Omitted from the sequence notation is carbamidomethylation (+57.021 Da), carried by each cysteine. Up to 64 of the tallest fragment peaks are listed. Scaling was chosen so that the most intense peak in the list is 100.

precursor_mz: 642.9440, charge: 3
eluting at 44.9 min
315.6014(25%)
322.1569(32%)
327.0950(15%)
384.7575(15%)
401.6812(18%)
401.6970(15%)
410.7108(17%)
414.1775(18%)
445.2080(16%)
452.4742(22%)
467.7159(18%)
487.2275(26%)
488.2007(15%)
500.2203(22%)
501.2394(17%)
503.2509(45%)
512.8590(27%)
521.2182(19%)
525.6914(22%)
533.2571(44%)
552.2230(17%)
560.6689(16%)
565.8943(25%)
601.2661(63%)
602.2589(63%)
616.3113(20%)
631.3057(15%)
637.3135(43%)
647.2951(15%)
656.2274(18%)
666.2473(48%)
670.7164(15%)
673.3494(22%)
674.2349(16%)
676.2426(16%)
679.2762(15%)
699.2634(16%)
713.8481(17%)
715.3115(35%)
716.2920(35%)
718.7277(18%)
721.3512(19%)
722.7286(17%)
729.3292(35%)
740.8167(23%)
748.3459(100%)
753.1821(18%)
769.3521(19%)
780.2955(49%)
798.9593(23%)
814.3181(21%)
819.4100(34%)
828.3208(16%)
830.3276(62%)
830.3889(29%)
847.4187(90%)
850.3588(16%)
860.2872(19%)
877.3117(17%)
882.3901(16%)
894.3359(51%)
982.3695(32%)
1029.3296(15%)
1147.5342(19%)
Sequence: FTFHSQVWNNDNDM[Oxidation]R
Match probability: 99%
Modifications: oxidation on M14 | Neutral mass: 1925.810 Da | Order not shown by the fragments: F1-H4, S5-Q6, D11-D13, M14-R15
Identified fragments:
748.3459 → b6
847.4187 → b7
602.2589 → y5-CH4SO
894.3359 → y7
780.2955 → y6
666.2473 → y5
533.2571 → b4
322.1569 → y2
830.3889 → b7-NH3
487.2275 → y4-CH4SO
1147.5342 → b9
877.3117 → y7-NH3

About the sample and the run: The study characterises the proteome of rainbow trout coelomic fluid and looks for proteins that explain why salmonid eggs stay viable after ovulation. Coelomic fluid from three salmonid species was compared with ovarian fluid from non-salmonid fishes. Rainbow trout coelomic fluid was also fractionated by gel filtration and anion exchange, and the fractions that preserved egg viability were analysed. Proteins were digested with trypsin. The mass spectrometer was timsTOF Pro.